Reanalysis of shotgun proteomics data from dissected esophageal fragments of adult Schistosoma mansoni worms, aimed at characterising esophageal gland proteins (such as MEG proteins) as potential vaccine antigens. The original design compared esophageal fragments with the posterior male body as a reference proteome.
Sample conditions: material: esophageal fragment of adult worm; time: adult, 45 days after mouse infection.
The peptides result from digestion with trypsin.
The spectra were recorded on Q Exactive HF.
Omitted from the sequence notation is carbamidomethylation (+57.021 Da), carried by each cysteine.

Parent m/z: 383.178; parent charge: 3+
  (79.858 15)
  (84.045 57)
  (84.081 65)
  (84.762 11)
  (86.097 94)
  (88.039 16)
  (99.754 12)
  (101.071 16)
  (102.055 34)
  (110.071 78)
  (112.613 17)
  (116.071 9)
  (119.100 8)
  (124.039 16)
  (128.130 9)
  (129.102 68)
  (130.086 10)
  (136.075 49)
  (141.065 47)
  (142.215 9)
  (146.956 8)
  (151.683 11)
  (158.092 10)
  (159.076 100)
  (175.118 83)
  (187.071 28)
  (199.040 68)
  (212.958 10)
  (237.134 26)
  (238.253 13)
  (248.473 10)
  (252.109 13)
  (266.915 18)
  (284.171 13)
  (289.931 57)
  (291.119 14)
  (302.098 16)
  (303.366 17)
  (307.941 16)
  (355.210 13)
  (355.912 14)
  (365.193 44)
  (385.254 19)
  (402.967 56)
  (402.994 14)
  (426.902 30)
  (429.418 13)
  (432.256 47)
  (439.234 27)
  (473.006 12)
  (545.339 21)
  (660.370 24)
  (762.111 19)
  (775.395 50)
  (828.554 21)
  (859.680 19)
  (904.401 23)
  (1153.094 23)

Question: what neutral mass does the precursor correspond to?
Mass (neutral) 1146.512 Da, computed as (m/z − 1.00728) × 3.

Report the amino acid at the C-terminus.
R = arginine.

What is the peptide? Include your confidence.
GEDADDLKER
Assignment confidence: almost certain

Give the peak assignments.
- 159.08: a_2
- 86.10: L/I immonium
- 175.12: y_1
- 84.08: K-NH3 immonium
- 84.05: E-H2O immonium
- 775.40: y_6
- 432.26: y_3
- 102.06: E immonium
- 187.07: b_2
- 660.37: y_5
- 545.34: y_4
- 88.04: D immonium
- 302.10: b_3
- 158.09: y_1-NH3

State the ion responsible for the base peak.
The ion observed at m/z 159.076 is a_2. It represents the first 2 residues (GE), charge 1+, minus CO.

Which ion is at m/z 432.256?
The m/z 432.256 peak is y_3, meaning the last 3 residues (KER), charge 1+.